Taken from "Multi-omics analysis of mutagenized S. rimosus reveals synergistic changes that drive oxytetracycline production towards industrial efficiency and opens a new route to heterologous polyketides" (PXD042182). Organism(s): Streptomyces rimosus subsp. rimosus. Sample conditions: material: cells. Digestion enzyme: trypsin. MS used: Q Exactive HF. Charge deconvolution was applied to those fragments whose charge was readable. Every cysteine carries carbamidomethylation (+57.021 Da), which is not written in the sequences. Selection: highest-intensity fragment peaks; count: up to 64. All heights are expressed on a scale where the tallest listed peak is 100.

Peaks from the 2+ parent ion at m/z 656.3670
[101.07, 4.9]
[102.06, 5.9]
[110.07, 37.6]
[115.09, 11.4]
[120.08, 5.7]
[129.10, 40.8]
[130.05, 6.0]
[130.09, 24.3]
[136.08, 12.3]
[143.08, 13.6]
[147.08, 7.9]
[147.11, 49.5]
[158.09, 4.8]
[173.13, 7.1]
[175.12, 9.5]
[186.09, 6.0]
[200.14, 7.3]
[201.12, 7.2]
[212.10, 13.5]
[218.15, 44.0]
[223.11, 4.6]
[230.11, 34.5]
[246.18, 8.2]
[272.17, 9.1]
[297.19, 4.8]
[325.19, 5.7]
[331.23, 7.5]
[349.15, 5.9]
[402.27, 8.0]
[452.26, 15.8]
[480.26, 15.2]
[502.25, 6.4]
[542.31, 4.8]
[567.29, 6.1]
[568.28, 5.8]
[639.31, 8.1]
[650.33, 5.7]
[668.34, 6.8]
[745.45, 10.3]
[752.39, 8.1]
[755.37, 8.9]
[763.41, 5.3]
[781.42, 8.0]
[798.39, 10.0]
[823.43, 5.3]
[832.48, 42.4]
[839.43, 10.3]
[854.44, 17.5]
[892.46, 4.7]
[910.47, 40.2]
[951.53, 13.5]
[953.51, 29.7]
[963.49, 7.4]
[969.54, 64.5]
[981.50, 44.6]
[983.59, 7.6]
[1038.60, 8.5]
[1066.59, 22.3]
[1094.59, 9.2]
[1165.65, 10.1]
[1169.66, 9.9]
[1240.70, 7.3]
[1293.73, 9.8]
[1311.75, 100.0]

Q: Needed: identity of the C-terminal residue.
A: Lysine, i.e. K.

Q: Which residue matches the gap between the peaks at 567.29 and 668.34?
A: The spacing comes out at 101.05. That corresponds to threonine (T), residue mass 101.05.

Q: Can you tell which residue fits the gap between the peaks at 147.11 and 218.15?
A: Observed difference: 71.04. Matching residue: alanine (A). Residue mass: 71.04.

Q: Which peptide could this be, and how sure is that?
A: AASLHSTLEAIAK
Confidence in the match: 99%

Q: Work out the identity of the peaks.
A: {"147.11": "y_1", "218.15": "y_2", "331.23": "y_3", "402.27": "y_4", "745.45": "y_7", "832.48": "y_8", "969.54": "y_9", "1169.66": "y_11", "1240.70": "y_12", "143.08": "b_2", "230.11": "b_3", "480.26": "b_5", "567.29": "b_6", "668.34": "b_7", "781.42": "b_8", "910.47": "b_9", "981.50": "b_10", "1094.59": "b_11", "129.10": "y_1-H2O", "130.09": "y_1-NH3", "200.14": "y_2-H2O", "201.12": "y_2-NH3", "951.53": "y_9-H2O", "212.10": "b_3-H2O", "325.19": "b_4-H2O", "650.33": "b_7-H2O", "763.41": "b_8-H2O", "892.46": "b_9-H2O", "963.49": "b_10-H2O", "115.09": "a_2", "452.26": "a_5", "953.51": "a_10", "1066.59": "a_11", "102.06": "immonium E", "110.07": "immonium H"}

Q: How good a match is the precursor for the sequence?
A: The deviation from the calculated m/z of 656.3670 is 0.0 ppm.

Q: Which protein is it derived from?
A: ESAT-6-like protein (esxA, A0ABY3YXD0), residues 63 to 75.

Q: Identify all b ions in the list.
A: b2, b3, b5, b6, b7, b8, b9, b10 and b11.

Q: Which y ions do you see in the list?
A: y1, y2, y3, y4, y7, y8, y9, y11 and y12.